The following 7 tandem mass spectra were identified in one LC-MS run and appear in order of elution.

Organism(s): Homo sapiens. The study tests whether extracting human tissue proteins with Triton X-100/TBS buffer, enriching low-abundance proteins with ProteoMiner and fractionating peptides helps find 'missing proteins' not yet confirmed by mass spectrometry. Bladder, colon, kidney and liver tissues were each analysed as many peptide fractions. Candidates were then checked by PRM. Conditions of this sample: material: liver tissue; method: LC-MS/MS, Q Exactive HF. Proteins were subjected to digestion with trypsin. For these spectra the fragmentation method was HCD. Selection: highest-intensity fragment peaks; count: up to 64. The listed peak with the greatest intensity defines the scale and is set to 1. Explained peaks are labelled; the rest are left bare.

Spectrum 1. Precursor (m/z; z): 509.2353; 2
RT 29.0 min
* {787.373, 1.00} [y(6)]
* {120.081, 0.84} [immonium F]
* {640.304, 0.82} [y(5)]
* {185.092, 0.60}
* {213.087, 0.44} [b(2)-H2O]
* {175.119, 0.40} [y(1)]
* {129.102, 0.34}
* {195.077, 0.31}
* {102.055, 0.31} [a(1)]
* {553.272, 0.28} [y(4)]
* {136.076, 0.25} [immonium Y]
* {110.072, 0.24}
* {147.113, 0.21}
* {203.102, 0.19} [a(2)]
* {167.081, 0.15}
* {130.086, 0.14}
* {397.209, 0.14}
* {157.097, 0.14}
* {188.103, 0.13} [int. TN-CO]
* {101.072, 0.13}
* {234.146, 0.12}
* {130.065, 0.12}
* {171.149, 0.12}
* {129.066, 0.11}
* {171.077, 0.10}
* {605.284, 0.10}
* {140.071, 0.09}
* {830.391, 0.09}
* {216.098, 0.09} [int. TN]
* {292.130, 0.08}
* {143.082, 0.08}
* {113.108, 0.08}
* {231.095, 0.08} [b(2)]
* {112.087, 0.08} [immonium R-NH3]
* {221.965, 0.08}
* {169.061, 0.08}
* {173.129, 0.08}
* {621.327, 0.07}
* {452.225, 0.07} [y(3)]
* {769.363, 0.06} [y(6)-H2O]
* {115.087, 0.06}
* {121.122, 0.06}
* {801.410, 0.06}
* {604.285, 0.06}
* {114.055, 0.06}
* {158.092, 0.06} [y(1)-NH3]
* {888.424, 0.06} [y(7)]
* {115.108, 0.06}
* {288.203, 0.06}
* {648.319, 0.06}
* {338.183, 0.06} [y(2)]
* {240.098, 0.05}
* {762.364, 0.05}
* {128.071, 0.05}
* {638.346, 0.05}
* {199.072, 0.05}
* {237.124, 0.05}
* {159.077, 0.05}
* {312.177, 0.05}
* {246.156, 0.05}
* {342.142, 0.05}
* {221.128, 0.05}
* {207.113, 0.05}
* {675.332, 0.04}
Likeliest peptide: (+42.01)-STFSTNYR (confidence 99%)
Error: -0.3 ppm

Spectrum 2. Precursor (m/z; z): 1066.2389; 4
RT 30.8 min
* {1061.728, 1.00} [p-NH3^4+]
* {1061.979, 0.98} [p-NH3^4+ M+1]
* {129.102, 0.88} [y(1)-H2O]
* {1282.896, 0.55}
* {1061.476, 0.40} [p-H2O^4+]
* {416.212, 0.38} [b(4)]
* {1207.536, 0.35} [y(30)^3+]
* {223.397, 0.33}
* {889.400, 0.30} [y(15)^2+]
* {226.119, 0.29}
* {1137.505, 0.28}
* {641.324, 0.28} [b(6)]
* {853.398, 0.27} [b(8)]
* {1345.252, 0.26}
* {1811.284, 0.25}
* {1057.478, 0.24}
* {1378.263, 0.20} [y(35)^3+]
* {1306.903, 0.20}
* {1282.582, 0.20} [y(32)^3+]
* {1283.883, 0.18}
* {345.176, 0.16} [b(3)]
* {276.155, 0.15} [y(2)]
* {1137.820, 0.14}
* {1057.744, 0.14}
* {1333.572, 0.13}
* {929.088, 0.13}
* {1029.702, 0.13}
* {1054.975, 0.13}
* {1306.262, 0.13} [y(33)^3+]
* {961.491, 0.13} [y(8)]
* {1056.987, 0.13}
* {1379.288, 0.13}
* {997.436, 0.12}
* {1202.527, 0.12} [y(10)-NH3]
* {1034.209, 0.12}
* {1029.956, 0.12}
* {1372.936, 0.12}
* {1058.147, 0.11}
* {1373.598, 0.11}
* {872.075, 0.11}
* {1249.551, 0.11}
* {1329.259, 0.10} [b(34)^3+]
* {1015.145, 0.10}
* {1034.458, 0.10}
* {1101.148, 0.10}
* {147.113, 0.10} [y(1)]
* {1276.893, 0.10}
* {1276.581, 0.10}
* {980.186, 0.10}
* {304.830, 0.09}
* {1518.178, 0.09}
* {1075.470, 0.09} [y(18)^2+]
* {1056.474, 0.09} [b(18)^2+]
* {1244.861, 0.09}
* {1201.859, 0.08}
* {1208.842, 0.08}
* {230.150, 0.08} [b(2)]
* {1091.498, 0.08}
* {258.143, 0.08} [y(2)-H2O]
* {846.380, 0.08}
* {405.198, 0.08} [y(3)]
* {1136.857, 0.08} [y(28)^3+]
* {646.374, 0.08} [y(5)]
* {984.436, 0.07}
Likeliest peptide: KTDAPQPDVKEEEEEKEEEKDKGDEEEEGEEKLEEK with an M+1 precursor (confidence 90%)

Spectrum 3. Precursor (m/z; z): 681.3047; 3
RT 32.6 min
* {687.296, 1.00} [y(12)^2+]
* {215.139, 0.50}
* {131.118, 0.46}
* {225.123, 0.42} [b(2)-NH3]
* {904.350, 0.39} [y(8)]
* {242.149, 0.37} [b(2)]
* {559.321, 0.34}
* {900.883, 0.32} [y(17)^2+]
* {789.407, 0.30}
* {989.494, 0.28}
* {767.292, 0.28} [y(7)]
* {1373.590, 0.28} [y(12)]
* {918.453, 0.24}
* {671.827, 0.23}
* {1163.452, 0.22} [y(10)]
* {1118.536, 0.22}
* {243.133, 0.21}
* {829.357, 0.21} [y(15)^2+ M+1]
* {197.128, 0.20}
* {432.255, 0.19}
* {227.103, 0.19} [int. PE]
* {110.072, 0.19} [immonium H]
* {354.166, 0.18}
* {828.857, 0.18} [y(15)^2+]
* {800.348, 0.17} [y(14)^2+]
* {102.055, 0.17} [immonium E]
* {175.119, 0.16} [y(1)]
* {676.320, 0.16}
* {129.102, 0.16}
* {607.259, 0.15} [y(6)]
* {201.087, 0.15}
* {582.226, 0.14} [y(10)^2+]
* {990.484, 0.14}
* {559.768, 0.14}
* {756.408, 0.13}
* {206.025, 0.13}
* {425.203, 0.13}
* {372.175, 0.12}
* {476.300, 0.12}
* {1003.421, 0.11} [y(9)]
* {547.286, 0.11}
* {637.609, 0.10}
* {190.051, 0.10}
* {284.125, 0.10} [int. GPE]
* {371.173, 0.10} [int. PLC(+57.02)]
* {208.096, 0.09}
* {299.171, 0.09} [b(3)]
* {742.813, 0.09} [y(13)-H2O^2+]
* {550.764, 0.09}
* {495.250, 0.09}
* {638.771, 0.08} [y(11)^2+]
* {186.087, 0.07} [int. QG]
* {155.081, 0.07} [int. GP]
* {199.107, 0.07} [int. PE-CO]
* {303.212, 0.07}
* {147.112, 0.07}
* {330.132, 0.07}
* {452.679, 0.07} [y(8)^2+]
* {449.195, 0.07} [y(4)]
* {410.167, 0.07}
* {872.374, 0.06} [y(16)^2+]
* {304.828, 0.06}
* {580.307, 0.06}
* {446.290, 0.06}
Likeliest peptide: LQGSGPEPLC(+57.02)VHC(+57.02)SAGC(+57.02)GR (confidence 99%)
Error: -0.3 ppm

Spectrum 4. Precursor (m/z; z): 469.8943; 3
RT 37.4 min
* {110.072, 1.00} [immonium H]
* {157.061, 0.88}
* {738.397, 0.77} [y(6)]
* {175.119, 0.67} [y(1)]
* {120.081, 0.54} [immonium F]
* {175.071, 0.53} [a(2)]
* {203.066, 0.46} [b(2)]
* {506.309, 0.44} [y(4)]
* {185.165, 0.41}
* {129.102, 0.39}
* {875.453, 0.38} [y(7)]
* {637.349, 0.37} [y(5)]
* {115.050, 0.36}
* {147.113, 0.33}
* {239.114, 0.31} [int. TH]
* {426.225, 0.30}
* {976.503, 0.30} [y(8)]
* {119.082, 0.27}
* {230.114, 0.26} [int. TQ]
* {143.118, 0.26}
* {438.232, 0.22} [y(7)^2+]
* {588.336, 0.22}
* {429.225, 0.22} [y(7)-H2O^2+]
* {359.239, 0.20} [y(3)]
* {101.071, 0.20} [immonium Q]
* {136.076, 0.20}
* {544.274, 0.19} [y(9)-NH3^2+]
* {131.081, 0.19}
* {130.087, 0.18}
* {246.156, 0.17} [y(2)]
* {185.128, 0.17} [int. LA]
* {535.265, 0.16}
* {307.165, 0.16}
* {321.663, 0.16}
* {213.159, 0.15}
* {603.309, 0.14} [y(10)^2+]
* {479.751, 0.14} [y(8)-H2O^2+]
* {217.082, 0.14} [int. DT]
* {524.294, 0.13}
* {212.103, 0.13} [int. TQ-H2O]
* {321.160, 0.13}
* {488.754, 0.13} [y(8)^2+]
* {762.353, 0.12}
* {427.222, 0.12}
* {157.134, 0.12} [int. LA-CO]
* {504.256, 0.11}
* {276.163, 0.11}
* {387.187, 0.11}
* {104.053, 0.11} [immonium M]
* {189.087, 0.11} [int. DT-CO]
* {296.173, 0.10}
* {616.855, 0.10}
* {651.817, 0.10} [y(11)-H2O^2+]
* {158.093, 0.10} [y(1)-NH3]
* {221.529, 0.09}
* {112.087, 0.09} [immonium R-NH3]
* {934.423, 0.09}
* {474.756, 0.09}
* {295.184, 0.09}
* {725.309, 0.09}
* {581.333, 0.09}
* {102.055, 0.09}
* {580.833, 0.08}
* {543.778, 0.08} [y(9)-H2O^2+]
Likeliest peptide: SDTQTHTMFLAR (confidence 99%)
Error: -0.1 ppm

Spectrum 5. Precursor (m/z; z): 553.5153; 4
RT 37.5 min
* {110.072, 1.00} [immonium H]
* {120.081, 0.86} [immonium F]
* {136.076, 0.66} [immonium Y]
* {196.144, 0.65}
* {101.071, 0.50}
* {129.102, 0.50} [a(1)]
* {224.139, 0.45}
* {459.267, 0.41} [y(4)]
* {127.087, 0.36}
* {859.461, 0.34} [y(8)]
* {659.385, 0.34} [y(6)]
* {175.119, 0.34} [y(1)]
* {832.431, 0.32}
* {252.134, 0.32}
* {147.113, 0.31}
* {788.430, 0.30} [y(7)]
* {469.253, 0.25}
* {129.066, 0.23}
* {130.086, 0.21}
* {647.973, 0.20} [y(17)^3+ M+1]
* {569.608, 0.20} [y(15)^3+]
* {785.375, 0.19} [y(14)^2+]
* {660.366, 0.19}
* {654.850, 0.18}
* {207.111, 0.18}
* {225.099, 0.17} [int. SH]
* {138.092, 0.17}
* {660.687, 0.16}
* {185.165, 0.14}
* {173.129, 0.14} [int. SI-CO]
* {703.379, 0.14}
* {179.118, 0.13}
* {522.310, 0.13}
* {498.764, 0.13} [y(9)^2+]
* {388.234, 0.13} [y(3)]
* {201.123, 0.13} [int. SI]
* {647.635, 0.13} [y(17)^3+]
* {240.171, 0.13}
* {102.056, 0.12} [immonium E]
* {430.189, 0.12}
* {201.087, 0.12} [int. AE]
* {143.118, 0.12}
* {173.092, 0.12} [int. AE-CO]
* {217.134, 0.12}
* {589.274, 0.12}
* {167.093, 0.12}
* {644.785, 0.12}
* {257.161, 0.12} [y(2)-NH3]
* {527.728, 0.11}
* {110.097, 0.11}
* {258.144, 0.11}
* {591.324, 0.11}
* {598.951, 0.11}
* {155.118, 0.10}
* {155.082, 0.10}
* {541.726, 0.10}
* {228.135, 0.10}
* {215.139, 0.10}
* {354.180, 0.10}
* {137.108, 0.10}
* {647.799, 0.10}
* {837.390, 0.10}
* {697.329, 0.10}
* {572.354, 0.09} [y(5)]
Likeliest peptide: (+43.01)-LNFSHGSHEYHAESIANVR (confidence 99%)
Error: +3.1 ppm

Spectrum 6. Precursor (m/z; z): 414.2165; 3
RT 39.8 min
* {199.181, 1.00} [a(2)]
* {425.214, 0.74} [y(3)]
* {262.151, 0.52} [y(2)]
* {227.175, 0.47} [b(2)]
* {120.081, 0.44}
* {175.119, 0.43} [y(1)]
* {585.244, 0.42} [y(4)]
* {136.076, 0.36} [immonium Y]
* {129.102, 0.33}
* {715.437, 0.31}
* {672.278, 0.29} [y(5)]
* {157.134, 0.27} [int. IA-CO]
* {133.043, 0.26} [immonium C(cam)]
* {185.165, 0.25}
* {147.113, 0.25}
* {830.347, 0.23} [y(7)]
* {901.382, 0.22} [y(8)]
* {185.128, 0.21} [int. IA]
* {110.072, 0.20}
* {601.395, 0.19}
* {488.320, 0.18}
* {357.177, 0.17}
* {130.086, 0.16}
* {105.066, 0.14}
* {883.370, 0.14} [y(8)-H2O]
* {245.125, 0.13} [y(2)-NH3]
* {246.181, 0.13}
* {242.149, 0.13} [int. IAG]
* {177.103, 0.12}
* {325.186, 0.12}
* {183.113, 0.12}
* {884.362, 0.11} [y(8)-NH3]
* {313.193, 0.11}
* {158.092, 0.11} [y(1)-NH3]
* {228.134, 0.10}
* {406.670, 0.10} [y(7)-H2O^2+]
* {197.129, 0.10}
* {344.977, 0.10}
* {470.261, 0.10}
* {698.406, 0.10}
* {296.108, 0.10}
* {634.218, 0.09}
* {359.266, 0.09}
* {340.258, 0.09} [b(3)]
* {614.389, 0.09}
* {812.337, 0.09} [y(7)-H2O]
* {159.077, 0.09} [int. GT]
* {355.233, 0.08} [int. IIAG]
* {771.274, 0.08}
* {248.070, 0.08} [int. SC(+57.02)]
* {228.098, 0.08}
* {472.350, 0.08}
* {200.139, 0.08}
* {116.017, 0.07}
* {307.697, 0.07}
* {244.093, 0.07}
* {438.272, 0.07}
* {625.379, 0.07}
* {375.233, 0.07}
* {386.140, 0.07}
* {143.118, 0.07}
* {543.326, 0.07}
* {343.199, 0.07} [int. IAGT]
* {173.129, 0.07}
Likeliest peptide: LIIAGTSC(+57.02)YSR (confidence 99%)
Error: -0.4 ppm

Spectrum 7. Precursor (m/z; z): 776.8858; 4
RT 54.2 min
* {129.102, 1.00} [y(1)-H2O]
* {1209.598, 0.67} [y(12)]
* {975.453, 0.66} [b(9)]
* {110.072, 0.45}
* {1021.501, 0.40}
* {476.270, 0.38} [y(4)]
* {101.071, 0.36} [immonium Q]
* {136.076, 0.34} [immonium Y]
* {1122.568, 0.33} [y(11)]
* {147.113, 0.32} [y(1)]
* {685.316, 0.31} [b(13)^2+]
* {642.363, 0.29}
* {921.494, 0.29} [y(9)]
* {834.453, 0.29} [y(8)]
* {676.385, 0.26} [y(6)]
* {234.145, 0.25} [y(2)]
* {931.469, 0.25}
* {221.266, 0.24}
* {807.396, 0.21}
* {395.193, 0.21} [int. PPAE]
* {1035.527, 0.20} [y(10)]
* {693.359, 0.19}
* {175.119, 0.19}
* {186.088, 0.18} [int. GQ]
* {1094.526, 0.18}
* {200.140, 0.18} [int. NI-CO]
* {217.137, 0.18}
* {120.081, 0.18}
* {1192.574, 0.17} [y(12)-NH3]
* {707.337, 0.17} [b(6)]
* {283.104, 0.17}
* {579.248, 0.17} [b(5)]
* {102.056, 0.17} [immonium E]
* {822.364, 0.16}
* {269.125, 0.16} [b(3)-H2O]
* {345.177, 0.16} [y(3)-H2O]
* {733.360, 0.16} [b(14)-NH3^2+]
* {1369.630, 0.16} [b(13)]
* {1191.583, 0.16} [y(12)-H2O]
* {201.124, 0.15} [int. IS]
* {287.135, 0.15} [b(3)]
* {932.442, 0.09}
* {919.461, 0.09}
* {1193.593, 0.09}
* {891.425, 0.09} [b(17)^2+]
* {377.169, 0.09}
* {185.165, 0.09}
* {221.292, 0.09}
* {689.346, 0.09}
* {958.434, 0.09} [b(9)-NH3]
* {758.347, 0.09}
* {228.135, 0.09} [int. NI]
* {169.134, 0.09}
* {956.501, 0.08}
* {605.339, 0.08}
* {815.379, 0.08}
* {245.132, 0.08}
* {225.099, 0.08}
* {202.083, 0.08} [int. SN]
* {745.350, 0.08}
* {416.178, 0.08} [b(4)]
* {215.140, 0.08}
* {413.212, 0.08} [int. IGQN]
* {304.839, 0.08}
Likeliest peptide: TGQEYKPGNPPAEIGQNISSNSSASILESK with an M+1 precursor (confidence 90%)